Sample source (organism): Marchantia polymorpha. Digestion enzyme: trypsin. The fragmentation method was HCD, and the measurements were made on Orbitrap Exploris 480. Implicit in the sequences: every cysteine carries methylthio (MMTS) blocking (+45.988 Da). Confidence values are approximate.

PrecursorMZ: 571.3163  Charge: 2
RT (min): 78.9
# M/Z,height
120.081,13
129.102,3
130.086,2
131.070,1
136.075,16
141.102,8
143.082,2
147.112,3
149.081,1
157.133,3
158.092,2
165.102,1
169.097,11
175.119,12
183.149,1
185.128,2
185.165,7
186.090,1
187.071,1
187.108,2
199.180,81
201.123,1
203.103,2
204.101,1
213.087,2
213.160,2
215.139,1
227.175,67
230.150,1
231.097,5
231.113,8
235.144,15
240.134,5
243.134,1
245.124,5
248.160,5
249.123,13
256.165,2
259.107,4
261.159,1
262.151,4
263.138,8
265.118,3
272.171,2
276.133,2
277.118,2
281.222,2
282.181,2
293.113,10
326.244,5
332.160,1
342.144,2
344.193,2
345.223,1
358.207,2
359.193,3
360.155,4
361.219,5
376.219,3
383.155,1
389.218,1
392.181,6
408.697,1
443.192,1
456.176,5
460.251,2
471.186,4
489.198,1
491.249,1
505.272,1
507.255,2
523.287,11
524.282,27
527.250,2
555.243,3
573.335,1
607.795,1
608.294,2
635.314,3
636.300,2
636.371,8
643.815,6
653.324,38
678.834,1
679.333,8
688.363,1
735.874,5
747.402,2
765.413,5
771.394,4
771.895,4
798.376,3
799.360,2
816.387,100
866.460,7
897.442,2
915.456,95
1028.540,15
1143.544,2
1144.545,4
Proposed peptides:
* LLVYEYVSR (prob. 99%)
Formula: C54H84N12O15 | Precursor error: +0.1 ppm | Intensity explained: 73% | Backbone bonds with an ion: 8 of 8 | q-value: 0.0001 | Neutral mass: 1140.618 Da | Order not fixed by the main ion series: none
Marked peaks:
y6	816.387
y7	915.456
a2	199.180
b2	227.175
y5	653.324
y4	524.282
immonium Y	136.075
y8	1028.540
VY-CO internal	235.144
y1	175.119
VS-H2O internal	169.097
YE internal	293.113
VY internal	263.138
LV-CO internal	185.165
VYE internal	392.181
y3	361.219
YEY internal	456.176
y2-NH3	245.124
b3	326.244
y2	262.151
y5-H2O	635.314
YE-CO internal	265.118
VYEY internal	555.243
y6-H2O	798.376
y3-NH3	344.193
y7-H2O	897.442
y4-NH3	507.255
y6-NH3	799.360
LV internal	213.160
y5-NH3	636.300
y1-NH3	158.092
VS internal	187.108
y6^2+	408.697
Probable co-eluting peptide: EFTEIFQTK [z=2] - y1 147.112, y2 248.160, b2 277.118, y3 376.219, y4 523.287, y5 636.371, y6 765.413, y7 866.460